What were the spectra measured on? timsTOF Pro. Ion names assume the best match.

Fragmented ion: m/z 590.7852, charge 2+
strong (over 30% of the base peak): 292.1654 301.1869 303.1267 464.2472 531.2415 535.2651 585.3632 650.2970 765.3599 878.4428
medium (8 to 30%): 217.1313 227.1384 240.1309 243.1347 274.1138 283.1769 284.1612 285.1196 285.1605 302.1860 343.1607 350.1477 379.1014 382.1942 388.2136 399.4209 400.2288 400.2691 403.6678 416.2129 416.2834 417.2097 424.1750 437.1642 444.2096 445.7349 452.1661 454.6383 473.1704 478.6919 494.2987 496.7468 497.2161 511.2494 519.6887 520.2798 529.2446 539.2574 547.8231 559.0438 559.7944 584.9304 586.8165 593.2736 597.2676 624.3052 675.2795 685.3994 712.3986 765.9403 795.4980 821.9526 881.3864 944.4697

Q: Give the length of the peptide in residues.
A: It contains 10 residues.

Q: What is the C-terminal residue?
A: Proline (P).

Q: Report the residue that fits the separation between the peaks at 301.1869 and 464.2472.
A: Delta = 163.0603; match: tyrosine (Y) (residue mass 163.0633).

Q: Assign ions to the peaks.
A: 301.1869 y3 +KGP | 464.2472 y4 +Y | 765.3599 y6 +DW | 878.4428 y7 +L | 496.7468 y8^2 +N | 303.1267 b3 +STN | 416.2129 b4 +L | 531.2415 b5 +D | 283.1769 y3-18 | 284.1612 y3-17 | 285.1196 b3-18 | 343.1607 NLD internal | 444.2096 TNLD internal | 529.2446 NLDW internal | 535.2651 WYKG internal | 593.2736 DWYK internal

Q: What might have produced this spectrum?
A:
1. STNLDWYKGP | secure, 99%

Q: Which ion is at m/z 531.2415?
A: At m/z 531.2415 the ion is b5, which denotes the first 5 residues (STNLD), charge 1+.

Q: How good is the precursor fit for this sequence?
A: The expected m/z is 590.7853, making the error -0.2 ppm.

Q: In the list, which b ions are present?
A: b3, b4 and b5.

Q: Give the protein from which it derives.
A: Elongation factor 1-alpha (Q41011, Pisum sativum), residues 205 to 214 (not unique: other genes encoding it, 24).